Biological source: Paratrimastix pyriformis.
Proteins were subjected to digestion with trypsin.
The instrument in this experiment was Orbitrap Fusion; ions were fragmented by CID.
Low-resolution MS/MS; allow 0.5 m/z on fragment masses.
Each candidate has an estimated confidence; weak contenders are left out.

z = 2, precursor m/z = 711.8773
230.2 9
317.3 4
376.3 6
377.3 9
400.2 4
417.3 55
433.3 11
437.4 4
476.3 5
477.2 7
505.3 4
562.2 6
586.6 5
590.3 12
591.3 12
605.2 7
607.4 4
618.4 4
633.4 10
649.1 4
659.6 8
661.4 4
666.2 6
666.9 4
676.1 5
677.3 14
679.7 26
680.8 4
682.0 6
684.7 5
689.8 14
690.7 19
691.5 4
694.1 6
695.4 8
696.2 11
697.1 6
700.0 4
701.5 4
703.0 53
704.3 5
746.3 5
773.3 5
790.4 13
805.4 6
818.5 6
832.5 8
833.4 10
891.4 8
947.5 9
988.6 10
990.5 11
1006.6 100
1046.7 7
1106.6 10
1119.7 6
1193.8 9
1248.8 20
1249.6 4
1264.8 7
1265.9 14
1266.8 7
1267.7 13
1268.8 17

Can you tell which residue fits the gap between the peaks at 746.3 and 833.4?
Taking the difference yields 87.1, in agreement with serine (S), residue mass 87.0.

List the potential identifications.
[+229.1629]-SC[+57.0215]LSLTDLER
Estimated confidence: high

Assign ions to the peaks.
317.3 = b1, 417.3 = y3, 477.2 = b2, 590.3 = b3, 633.4 = y5, 659.6 = b4-H2O, 677.3 = b4, 703.0 = parent-H2O²⁺, 746.3 = y6, 790.4 = b5, 833.4 = y7, 891.4 = b6, 988.6 = b7-H2O, 1006.6 = b7, 1106.6 = y9, 1119.7 = b8, 1248.8 = b9, 1249.6 = b9 iso1

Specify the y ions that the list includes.
y3, y5, y6, y7 and y9.